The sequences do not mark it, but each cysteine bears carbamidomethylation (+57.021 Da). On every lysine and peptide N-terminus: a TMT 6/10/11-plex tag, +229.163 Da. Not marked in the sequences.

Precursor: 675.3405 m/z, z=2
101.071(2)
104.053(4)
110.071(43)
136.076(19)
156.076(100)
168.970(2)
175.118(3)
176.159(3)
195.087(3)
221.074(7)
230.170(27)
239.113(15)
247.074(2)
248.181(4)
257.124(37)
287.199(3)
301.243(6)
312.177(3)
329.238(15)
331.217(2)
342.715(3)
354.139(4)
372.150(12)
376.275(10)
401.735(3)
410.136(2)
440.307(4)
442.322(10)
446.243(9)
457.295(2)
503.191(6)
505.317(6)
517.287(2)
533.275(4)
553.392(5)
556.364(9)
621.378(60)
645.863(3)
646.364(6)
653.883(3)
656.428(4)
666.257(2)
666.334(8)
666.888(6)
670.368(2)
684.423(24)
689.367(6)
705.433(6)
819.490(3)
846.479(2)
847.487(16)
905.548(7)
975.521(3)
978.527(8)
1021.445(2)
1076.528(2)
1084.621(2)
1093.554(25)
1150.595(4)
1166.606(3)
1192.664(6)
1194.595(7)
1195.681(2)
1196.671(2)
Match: VINQYMDTH
Probability correct: 99%
Elemental formula: C56[13C]4H93N14[15N]O18S
Calculated monoisotopic mass: 1348.6648 Da
Error: +1.2 ppm
Cleavages seen: 8 of 8
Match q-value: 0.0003
Protein match: (Fe-S)-binding protein (DQK91_17340, A0A6P1ZEM3)
Species: Oceanidesulfovibrio marinus
Neutral mass: 1348.666 Da
Peptide ends: one end was not made by the enzyme
Fragment ions: imm Q 101.071, imm M 104.053, imm H 110.071, imm Y 136.076, y1 156.076, whole tag 230.170, y2-H2O 239.113, internal MD 247.074, y2 257.124, a1 301.243, b1 329.238, y3-H2O 354.139, y3 372.150, internal YMD 410.136, b2 442.322, y4 503.191, b3 556.364, a4 656.428, y5 666.257, parent-H2O²⁺ 666.334, b4 684.423, a5 819.490, b5 847.487, b6 978.527, y8 1021.445, b7-NH3 1076.528, b7 1093.554, a8 1166.606, b8 1194.595

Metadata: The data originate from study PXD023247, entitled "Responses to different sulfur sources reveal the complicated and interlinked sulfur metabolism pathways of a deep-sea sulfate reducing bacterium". In terms of species, the sample is from Oceanidesulfovibrio marinus. Conditions of this sample: run type: fraction series; strain: CS1; material: cells. The protease used was trypsin. Mass spectrometer Q Exactive Plus, fragmentation HCD.